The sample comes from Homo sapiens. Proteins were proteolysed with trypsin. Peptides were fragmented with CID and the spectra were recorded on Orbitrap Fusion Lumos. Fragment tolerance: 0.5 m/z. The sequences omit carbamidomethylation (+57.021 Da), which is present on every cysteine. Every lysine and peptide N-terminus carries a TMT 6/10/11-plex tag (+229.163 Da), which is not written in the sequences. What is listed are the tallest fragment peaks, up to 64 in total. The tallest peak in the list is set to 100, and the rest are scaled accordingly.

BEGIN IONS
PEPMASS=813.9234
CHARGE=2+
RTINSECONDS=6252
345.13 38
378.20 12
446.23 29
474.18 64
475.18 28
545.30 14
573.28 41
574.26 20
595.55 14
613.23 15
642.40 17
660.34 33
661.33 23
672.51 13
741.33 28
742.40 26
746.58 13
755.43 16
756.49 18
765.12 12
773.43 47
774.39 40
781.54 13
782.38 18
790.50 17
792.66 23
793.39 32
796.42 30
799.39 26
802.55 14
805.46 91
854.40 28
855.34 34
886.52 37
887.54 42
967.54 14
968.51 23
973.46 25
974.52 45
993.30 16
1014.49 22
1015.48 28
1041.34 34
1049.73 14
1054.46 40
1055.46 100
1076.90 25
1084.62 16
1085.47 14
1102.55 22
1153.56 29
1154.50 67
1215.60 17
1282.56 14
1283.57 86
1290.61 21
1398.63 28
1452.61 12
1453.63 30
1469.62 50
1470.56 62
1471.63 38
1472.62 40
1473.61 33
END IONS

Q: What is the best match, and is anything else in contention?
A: DEVSIIQSMGYR
Conf.: almost certain, 99%

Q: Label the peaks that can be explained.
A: 613.23 is y5, 741.33 is y6, 854.40 is y7, 967.54 is y8, 1054.46 is y9, 1153.56 is y10, 1282.56 is y11, 345.13 is b1, 474.18 is b2, 573.28 is b3, 660.34 is b4, 773.43 is b5, 886.52 is b6, 1014.49 is b7, 1452.61 is b11, 378.20 is y3-NH3, 642.40 is b4-H2O, 755.43 is b5-H2O, 1084.62 is b8-NH3, 1215.60 is b9-NH3, 446.23 is a2, 545.30 is a3, 574.26 is b3 iso1, 1085.47 is b8-NH3 iso1

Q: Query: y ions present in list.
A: y5, y6, y7, y8, y9, y10 and y11.

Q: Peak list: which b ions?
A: b1, b2, b3, b4, b5, b6, b7 and b11.

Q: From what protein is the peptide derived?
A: Breast cancer type 1 susceptibility protein (BRCA1, P38398), residues 120 to 131.